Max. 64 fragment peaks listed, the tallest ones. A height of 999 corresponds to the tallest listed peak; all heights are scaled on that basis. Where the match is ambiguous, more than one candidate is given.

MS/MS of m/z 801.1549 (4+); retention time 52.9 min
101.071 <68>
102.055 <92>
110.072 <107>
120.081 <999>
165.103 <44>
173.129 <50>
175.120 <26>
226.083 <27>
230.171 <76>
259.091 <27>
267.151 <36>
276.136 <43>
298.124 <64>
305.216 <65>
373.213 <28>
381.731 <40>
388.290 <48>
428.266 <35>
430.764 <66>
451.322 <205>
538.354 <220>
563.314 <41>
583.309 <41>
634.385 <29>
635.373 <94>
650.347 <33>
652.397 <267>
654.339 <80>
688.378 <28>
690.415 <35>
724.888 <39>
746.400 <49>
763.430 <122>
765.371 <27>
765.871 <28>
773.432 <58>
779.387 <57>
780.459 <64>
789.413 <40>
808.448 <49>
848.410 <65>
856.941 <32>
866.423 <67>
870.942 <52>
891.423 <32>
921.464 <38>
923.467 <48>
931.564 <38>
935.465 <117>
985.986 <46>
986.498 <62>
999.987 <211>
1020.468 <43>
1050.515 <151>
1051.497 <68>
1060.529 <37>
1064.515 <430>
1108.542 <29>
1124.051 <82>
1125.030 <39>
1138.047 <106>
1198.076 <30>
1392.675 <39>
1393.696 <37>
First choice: [TMTpro]-GNSSESIEAIREYEEEFFQNSK[TMTpro]
Conf.: 0.99
Chemical formula: C127[13C]14H215N31[15N]4O49; Precursor error: +4.6 ppm; Intensity explained: 66%; Bonds covered: 16 of 21; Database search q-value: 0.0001
Peaks accounted for: 451.32 = y1, 538.35 = y2, 652.40 = y3, 780.46 = y4, 563.31 = b3, 650.35 = b4, 779.39 = b5, 866.42 = b6, 1108.54 = b8, 724.89 = b11++, 789.41 = b12++, 870.94 = b13++, 935.47 = b14++, 999.99 = b15++, 1064.52 = b16++, 1138.05 = b17++, 634.39 = y3-H2O, 635.37 = y3-NH3, 763.43 = y4-NH3, 381.73 = y4-H2O++, 848.41 = b6-H2O, 276.14 = int(FQ), 101.07 = immonium Q, 102.06 = immonium E, 120.08 = immonium F, 305.22 = tag ion

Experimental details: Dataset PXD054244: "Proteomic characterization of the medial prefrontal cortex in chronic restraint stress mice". Species sampled: Mus musculus. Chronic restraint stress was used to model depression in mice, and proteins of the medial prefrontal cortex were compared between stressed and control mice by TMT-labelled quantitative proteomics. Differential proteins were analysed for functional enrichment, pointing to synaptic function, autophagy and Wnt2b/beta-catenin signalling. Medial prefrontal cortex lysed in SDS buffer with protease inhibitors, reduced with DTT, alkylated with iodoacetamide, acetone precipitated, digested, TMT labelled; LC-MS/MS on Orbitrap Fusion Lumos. The proteins were cleaved with trypsin. The peptides were measured on Orbitrap Fusion Lumos.